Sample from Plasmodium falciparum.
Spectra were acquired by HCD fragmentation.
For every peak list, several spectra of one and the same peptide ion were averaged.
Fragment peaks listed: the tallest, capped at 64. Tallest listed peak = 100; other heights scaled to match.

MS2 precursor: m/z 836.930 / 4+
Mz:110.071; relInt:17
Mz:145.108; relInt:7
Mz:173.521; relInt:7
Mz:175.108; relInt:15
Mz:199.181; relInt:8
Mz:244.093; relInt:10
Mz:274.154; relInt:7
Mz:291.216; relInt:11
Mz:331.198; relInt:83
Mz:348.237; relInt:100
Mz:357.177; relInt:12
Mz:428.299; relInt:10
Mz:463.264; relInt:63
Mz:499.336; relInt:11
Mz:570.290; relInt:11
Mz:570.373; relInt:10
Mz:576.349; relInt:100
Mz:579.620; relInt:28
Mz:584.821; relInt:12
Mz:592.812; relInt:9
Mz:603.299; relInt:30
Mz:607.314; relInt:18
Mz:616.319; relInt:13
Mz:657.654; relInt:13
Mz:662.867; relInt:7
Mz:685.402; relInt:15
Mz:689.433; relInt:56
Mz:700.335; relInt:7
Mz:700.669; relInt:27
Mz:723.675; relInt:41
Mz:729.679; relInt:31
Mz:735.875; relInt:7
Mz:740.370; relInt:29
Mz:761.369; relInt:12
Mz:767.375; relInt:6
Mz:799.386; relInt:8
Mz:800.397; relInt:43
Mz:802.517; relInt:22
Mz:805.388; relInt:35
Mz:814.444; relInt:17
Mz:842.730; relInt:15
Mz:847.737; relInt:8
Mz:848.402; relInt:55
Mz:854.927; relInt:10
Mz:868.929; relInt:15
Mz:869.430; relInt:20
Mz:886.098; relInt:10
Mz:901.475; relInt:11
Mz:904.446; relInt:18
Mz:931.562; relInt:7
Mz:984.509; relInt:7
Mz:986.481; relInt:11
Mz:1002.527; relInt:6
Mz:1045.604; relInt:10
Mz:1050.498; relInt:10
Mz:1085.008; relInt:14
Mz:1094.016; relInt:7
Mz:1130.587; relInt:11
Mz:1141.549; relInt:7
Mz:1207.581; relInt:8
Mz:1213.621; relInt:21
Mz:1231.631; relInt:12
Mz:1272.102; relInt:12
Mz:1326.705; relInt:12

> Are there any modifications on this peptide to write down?
Yes, the peptide carries an iTRAQ 4-plex tag on the N-terminus, an iTRAQ 4-plex tag on K7 and an iTRAQ 4-plex tag on K26.

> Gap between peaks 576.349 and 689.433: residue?
The two peaks differ by 113.084; this matches leucine or isoleucine (L/I), residue mass 113.084.

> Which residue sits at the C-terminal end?
K = lysine.

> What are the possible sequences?
[iTRAQ4plex]-EHTIDGK[iTRAQ4plex]DATNEHAYESLNELILDGK[iTRAQ4plex]
Match confidence: 99%

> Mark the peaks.
| m/z | ion |
|---|---|
| 110.07 | imm. H |
| 145.11 | whole tag |
| 244.09 | internal NE |
| 274.15 | b1 |
| 291.22 | y1 |
| 348.24 | y2 |
| 357.18 | internal LNE |
| 463.26 | y3 |
| 576.35 | y4 |
| 579.62 | b13^3+ |
| 592.81 | b8^2+ |
| 603.30 | b14^3+ |
| 657.65 | b15^3+ |
| 689.43 | y5 |
| 700.67 | b16^3+ |
| 729.68 | b17^3+ |
| 735.88 | b11^2+ |
| 740.37 | b5 |
| 767.38 | b18^3+ |
| 800.40 | b12^2+ |
| 802.52 | y6 |
| 805.39 | b19^3+ |
| 848.40 | b20^3+ |
| 868.93 | b13^2+ |
| 869.43 | b13^2+ isotope |
| 886.10 | b21^3+ |
| 904.45 | b14^2+ |
| 931.56 | y7 |
| 1045.60 | y8 |
| 1050.50 | b16^2+ |
| 1085.01 | b17-H2O^2+ |
| 1094.02 | b17^2+ |
| 1141.55 | b18-H2O^2+ |
| 1207.58 | b19^2+ |
| 1272.10 | b20^2+ |

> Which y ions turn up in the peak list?
y1, y2, y3, y4, y5, y6, y7 and y8.

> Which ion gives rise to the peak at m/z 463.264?
What appears at m/z 463.264 is y3, namely the last 3 residues (DGK), charge 1+.

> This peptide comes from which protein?
Acidic leucine-rich nuclear phosphoprotein 32-related protein (PF14_0257, Q8ILI6), residues 15 to 40.